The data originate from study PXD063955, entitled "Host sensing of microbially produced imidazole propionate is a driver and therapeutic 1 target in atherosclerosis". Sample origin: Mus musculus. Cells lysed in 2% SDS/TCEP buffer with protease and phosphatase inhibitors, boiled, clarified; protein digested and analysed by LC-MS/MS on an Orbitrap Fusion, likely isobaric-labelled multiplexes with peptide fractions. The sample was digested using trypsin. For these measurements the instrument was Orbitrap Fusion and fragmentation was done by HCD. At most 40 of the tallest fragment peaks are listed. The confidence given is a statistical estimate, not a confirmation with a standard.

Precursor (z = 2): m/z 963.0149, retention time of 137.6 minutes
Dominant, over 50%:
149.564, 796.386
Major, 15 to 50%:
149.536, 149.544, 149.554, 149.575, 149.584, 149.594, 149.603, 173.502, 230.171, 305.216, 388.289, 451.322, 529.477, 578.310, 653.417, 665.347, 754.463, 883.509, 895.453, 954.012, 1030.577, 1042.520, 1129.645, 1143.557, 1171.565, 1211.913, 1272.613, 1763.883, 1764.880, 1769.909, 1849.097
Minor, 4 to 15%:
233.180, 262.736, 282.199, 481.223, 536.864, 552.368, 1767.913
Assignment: (+304.21)-GSESMVFETTTK(+304.21), 0.99
Modified residues: a TMTpro tag on the N-terminus and a TMTpro tag on K12; Backbone bonds with an ion: 9 of 11; Protein: Nuclear pore complex protein Nup133 (Nup133, Q8R0G9); Species: Mus musculus; Neutral mass: 1924.015 Da
Annotated peaks: 305.216 whole tag, 451.322 y1, 552.368 y2, 578.310 b3, 653.417 y3, 665.347 b4, 754.463 y4, 796.386 b5, 883.509 y5, 895.453 b6, 954.012 prec-18(2+), 1030.577 y6, 1042.520 b7, 1129.645 y7, 1171.565 b8, 1272.613 b9